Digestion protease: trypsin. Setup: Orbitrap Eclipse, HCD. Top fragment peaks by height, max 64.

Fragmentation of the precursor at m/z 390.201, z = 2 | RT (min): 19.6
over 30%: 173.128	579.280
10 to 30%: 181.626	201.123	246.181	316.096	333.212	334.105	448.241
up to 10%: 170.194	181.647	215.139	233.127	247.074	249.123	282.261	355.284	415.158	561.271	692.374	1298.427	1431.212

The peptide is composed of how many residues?
Peptide length = 7 residues.

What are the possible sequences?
{"SLMDSVK": 0.99}

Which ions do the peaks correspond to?
mz,ion
173.128,a2
201.123,b2
246.181,y2
247.074,internal MD
316.096,internal MDS-H2O
333.212,y3
334.105,internal MDS
448.241,y4
561.271,y5-H2O
579.280,y5
692.374,y6

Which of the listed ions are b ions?
b2.

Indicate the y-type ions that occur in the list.
y2, y3, y4, y5 and y6.

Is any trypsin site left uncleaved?
There are none.